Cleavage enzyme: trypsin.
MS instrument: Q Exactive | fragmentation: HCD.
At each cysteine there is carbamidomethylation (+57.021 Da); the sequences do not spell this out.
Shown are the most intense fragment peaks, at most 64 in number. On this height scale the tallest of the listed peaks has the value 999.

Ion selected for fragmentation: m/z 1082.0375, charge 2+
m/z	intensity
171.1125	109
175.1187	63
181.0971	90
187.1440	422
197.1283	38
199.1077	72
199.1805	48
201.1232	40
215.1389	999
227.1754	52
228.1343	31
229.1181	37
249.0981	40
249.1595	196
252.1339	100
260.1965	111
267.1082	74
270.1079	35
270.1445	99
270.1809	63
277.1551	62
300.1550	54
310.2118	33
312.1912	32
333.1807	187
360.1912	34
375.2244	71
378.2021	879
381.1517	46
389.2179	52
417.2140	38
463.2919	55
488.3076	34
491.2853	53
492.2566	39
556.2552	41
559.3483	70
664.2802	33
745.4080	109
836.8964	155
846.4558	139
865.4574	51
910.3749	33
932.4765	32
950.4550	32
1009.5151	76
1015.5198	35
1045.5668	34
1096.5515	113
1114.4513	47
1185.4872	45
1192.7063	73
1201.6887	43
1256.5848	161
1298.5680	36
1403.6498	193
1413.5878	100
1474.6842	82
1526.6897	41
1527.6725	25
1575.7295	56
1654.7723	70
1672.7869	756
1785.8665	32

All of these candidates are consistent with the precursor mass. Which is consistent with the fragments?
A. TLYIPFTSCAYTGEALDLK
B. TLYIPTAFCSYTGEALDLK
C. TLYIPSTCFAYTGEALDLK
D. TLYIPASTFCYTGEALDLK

B, TLYIPTAFCSYTGEALDLK. Count the b and y ions that match: 14 for A, 18 for B, 14 for C and 14 for D.

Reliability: secure, 99%
Explained peaks: internal PT-CO at 171.1125, internal PT-H2O at 181.0971, a2 at 187.1440, b2-H2O at 197.1283, internal PT at 199.1077, internal LD-CO at 201.1232, b2 at 215.1389, internal LD at 229.1181, internal LY-CO at 249.1595, internal PTA-H2O at 252.1339, y2 at 260.1965, internal PTA at 270.1445, internal LY at 277.1551, internal ALD at 300.1550, internal IPT at 312.1912, b3-H2O at 360.1912, y3 at 375.2244, b3 at 378.2021, internal PTAF at 417.2140, a4 at 463.2919, y4 at 488.3076, b4 at 491.2853, y5 at 559.3483, internal PTAFCS at 664.2802, y7 at 745.4080, y15²⁺ at 836.8964, y8 at 846.4558, y9 at 1009.5151, y10 at 1096.5515, y11 at 1256.5848, y12 at 1403.6498, y13 at 1474.6842, y14 at 1575.7295, y15-H2O at 1654.7723, y15 at 1672.7869, y16 at 1785.8665